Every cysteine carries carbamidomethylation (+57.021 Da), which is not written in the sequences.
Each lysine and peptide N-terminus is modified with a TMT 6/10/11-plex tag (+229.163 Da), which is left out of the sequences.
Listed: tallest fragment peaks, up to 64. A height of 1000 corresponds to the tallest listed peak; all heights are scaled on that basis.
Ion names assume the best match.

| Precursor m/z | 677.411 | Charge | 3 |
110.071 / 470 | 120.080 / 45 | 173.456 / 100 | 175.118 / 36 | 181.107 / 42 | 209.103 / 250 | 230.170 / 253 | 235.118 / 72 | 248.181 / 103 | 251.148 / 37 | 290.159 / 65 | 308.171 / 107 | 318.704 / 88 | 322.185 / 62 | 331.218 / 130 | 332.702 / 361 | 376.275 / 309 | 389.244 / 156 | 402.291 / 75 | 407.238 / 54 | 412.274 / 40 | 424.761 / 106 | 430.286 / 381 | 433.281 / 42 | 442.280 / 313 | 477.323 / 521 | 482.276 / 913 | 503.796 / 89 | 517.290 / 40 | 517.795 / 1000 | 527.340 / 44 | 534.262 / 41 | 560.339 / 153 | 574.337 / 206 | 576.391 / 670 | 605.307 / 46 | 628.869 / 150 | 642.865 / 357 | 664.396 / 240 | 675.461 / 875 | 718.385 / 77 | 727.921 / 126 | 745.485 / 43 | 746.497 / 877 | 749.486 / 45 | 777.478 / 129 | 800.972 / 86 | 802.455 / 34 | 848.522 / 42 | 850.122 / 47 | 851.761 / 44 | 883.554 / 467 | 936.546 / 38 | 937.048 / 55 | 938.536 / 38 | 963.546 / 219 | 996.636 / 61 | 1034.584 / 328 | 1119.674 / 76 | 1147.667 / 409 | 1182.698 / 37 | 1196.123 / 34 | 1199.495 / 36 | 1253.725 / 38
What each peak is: y1 376.275 | y2 477.323 | y3 576.391 | y4 675.461 | y5 746.497 | y6 883.554 | y6^2 442.280 | y7 996.636 | y9 1182.698 | y13^2 800.972 | b1 331.218 | b2 430.286 | b3 527.340 | b4 664.396 | b4^2 332.702 | b5 777.478 | b5^2 389.244 | b6 848.522 | b6^2 424.761 | b7 963.546 | b7^2 482.276 | b8 1034.584 | b8^2 517.795 | b9 1147.667 | b9^2 574.337 | b10^2 642.865 | b12^2 727.921 | y6-18^2 433.281 | b2-18 412.274 | a2 402.291 | a5 749.486 | a9 1119.674 | HA-28 internal 181.107 | HA internal 209.103 | PH internal 235.118 | HL internal 251.148 | HAV internal 308.171 | HLA internal 322.185 | HAVV internal 407.238 | PHLADA internal 605.307 | imm. H 110.071 | whole tag 230.170
Match: TVPHLADAIHAVVTK
Probability correct: 0.99
Modified residues: only the fixed ones
Molecular formula: C87[13C]8H158N22[15N]2O24
Explained intensity: 89%
Cleavages seen: 14 of 14
Neutral mass: 2029.211 Da

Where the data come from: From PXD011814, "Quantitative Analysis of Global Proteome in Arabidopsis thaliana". The sample under study is from Arabidopsis thaliana. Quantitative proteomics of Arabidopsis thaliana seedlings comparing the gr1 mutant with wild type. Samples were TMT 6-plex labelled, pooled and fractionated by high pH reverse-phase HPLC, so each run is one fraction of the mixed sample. Sample details: material: seedling. Peptides were produced with trypsin as the protease. The instrument was Q Exactive, and the fragmentation method was HCD.